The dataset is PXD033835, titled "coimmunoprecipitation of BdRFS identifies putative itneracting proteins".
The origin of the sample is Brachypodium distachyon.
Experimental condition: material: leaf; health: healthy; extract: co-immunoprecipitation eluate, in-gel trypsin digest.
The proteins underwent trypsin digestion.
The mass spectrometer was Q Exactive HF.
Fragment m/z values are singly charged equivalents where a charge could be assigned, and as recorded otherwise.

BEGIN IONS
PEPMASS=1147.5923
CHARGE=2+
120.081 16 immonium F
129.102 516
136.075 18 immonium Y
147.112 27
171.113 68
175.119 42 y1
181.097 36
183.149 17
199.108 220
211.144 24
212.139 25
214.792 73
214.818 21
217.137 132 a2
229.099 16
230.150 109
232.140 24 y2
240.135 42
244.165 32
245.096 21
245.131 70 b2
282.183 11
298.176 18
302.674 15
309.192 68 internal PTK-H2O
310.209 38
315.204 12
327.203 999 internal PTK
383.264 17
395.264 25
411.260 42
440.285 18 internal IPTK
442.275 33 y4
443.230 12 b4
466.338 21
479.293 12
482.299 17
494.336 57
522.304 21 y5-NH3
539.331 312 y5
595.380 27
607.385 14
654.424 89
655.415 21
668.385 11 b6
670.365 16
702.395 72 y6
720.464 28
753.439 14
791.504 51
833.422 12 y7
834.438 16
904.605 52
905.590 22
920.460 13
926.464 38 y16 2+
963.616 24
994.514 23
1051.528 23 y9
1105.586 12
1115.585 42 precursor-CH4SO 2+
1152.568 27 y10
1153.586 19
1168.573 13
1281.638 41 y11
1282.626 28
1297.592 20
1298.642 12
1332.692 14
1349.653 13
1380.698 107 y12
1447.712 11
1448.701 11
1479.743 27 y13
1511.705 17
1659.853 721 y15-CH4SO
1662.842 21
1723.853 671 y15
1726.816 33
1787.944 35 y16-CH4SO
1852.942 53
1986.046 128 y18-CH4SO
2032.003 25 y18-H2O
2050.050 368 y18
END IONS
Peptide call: MIPTKPM(ox)VVETFAMYPPLGR
Certainty: 0.99
Chemical formula: C105H168N24O27S3
Monoisotopic mass: 2293.1673 Da
Precursor error: +1.2 ppm
Bonds covered: 15 of 19
Source protein: Elongation factor 1-alpha (LOC104581282, I1GMP2)
Position in protein: 392-411
Neutral mass: 2293.170 Da
Order not shown by the fragments: M1-I2, P3-T4, F12-A13, P17-L18